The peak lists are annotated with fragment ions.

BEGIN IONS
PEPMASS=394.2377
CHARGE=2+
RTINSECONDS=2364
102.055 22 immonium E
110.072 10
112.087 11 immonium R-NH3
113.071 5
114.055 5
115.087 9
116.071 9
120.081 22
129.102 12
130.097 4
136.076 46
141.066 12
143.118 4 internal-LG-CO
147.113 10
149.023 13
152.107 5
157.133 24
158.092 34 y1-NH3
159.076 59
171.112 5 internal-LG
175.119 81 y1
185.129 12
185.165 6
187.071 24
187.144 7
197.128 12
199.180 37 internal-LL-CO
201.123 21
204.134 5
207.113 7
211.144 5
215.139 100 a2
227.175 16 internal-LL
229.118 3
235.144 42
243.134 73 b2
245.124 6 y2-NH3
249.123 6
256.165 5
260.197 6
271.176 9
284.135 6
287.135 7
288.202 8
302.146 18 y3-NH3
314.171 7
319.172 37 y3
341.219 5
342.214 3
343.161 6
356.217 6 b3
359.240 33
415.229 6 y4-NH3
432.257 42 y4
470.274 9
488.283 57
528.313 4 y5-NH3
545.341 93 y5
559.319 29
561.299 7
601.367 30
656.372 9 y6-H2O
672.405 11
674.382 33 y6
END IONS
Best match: LELLGSR - 0.98
Mods: none
Calculated mass: 786.4600 Da
Matched intensity: 50%
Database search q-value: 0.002
Order taken from the database: G5-S6

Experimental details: The sample originates from Synechococcus elongatus PCC 7942 = FACHB-805. Sample conditions: strain: PCC 7942; material: isolated thylakoid membranes; genotype: wild type; medium: BG11; treatment: growth light (40 µmol photons m-2 s-1); time: 14 days. The peptides come from proteins digested with trypsin. Instrument used: Q Exactive.